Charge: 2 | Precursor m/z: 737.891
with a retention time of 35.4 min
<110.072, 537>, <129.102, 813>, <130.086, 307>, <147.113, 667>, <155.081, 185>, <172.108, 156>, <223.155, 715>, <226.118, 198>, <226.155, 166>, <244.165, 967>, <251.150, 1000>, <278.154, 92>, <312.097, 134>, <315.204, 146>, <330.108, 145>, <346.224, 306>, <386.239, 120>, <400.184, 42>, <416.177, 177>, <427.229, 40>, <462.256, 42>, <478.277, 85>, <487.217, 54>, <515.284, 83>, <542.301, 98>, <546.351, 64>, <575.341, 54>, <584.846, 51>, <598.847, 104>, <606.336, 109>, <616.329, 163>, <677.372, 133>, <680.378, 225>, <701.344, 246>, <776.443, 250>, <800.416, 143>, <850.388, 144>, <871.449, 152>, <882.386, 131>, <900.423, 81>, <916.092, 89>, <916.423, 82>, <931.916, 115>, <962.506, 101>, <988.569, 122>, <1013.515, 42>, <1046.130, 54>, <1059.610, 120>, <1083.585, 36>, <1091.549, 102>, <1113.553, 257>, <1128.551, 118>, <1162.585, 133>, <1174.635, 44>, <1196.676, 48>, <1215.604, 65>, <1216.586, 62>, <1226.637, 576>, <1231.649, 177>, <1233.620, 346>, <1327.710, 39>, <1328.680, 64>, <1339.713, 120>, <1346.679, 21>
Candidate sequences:
1) DKGDAGVKELDSLK | 99%
Modifications: none
Intensity explained: 28%
Cleavages seen: 10 of 13
Protein: D-beta-hydroxybutyrate dehydrogenase, mitochondrial (Bdh1, Q80XN0)
Protein's organism: Mus musculus
Measured neutral mass: 1473.767 Da
Fragment matches:
| m/z | ion |
|---|---|
| 129.102 | y1-H2O+ |
| 147.113 | y1+ |
| 130.086 | y1-NH3+ |
| 680.378 | y13++ |
| 226.118 | b2-H2O+ |
| 1231.649 | y12+ |
| 416.177 | b4+ |
| 616.329 | y12++ |
| 988.569 | y9+ |
| 1059.610 | y10+ |
| 1128.551 | b11+ |
| 1215.604 | b12+ |
| 1328.680 | b13+ |
| 487.217 | b5+ |
| 575.341 | y5+ |
| 1174.635 | y11+ |
| 462.256 | y4+ |
| 1013.515 | b10+ |

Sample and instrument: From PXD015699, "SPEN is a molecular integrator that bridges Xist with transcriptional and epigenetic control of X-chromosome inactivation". organism=Mus musculus. Experimental condition: material: nuclear extract; extract: GFP-trap immunoprecipitate. Protease: trypsin. The fragmentation method was HCD, and the measurements were made on Q Exactive HF-X.